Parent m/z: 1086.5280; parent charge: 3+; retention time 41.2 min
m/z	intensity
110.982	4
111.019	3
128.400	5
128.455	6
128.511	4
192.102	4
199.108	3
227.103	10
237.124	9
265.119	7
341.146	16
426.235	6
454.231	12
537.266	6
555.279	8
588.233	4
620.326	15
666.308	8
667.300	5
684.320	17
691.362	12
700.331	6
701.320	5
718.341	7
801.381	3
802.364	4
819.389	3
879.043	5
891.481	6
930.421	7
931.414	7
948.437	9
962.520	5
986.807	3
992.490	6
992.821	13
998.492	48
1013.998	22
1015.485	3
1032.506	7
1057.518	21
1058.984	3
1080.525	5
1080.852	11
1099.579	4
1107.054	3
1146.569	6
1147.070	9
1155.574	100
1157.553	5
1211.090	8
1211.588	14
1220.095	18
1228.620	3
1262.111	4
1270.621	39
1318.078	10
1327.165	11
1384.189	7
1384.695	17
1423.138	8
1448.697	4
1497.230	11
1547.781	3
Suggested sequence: YTPENLTEPVSPSASHYGVEHATVAPTSSTK
Estimated probability: 0.99
Mass error: +3.0 ppm | Backbone bonds with an ion: 18 of 30 | Source protein: Tyrosine-protein kinase Yes (Yes1, Q04736) | Residues: 16-46 | Organism: Mus musculus | Precursor neutral mass: 3256.562 Da
Annotation: int. TP at 199.108 | int. PE at 227.103 | a2 at 237.124 | b2 at 265.119 | int. PEN at 341.146 | int. PENL at 454.231 | int. PENLT at 555.279 | b5-NH3 at 588.233 | y6 at 620.326 | int. PENLTE at 684.320 | y7 at 691.362 | b6-H2O at 700.331 | b6-NH3 at 701.320 | b6 at 718.341 | b7-H2O at 801.381 | b7-NH3 at 802.364 | b7 at 819.389 | y9 at 891.481 | b8-H2O at 930.421 | b8-NH3 at 931.414 | b8 at 948.437 | y10 at 962.520 | y29+++ at 998.492 | y20++ at 1013.998 | b19++ at 1015.485 | y21++ at 1057.518 | p-H2O+++ at 1080.525 | p-NH3+++ at 1080.852 | y11 at 1099.579 | y22++ at 1107.054 | y23-H2O++ at 1146.569 | y23-NH3++ at 1147.070 | y23++ at 1155.574 | y24-H2O++ at 1211.090 | y12-NH3 at 1211.588 | y24++ at 1220.095 | y12 at 1228.620 | y25-NH3++ at 1262.111 | y25++ at 1270.621 | y26++ at 1327.165 | y27++ at 1384.189 | y14 at 1384.695 | y28++ at 1448.697 | y29++ at 1497.230 | y15 at 1547.781

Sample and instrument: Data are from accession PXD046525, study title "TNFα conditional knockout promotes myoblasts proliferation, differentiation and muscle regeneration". The biological source of the sample is Mus musculus. Nuclear/cytoplasmic protein kit extraction, sonication, acetone precipitation, trypsin digestion, DTT/IAA; nanoLC (EASY-nLC 1200, 25 cm C18, 90 min gradient) on Orbitrap Exploris 480 with FAIMS (-45/-65 V), DDA top-25 HCD. Sample conditions: material: primary myoblasts; genotype: floxed control (Tnf flox); time: 2 days differentiation; extract: nuclear protein fraction. Proteins were cut into peptides with trypsin. Instrument and fragmentation method: Orbitrap Exploris 480, HCD.